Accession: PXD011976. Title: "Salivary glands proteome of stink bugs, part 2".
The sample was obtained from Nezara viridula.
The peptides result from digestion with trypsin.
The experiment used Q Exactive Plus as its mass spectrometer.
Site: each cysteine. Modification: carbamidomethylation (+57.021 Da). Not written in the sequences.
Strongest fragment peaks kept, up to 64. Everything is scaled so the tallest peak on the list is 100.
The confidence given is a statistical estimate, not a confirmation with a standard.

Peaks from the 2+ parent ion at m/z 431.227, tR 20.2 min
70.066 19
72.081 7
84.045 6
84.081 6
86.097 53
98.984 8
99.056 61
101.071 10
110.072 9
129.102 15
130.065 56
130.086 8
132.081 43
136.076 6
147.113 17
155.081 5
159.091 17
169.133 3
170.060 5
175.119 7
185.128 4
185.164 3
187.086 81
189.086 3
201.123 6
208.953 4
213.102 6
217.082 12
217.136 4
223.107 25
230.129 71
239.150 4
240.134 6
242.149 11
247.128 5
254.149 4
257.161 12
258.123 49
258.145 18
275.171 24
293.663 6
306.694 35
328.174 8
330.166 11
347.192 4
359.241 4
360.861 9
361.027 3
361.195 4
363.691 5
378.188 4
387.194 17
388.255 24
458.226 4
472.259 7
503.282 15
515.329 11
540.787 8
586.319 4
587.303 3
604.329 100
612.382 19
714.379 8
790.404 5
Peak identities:
604.329  y5
230.129  a2
86.097  imm(L/I)
258.123  b2
388.255  y3
275.171  y2
258.145  y2-NH3
387.194  y6-NH3^2
147.113  y1
159.091  imm(W)
129.102  y1-H2O
503.282  y4
257.161  y2-H2O
217.082  internal TD
330.166  internal TDI
242.149  internal IQ
101.071  imm(Q)
130.086  y1-NH3
293.663  y5-H2O^2
84.045  imm(Q-NH3)
84.081  imm(K-NH3)
790.404  y6
458.226  internal TDIQ
586.319  y5-H2O
587.303  y5-NH3
189.086  internal TD-CO
Rank 1: AWTDIQK, probability 0.99
Modifications: none
Elemental formula: C39H60N10O12
Calculated mass: 860.4392 Da
Bond coverage: 6 of 6
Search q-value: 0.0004
Protein match: Large ribosomal subunit protein uL4 C-terminal domain-containing protein (NEZAVI_LOCUS934, A0A9P0E3P1)
Species: Nezara viridula
Residues whose order the peaks leave open: none